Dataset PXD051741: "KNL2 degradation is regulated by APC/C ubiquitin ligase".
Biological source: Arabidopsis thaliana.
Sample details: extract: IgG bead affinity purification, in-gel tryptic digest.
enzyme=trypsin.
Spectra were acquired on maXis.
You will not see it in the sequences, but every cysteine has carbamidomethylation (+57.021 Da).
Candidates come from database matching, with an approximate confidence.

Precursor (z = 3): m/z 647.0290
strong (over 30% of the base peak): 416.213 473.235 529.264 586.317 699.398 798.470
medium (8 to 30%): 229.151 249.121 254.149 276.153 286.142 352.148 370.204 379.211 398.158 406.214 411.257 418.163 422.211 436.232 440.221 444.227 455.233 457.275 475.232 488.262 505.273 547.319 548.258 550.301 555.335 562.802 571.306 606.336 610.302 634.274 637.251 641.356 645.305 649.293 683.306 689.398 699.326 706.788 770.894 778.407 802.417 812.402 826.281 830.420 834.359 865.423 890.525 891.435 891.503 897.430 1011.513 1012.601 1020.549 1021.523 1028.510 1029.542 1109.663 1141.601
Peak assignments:
416.213	y4
473.235	y5 +G
586.317	y6 +L
699.398	y7 +I
798.470	y8 +V
1012.601	y10 +TL
1109.663	y11 +P
555.335	y11^2
529.264	b4
830.420	b7 +STL
1028.510	b9 +PT
1141.601	b10 +L
571.306	b10^2
699.326	b6-H2O
812.402	b7-H2O
641.356	precursor-NH3^3
411.257	int PTLV
Call: HFMLSTLPTLVILGPDGK 99%
Modified residues: none
Theoretical neutral mass: 1938.0649 Da
Error: +0.2 ppm
Intensity explained: 45%
Backbone bonds with an ion: 9 of 17
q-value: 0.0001
Neutral mass: 1938.065 Da
Stretches of unproven order: H1-L4, S5-L7, P15-K18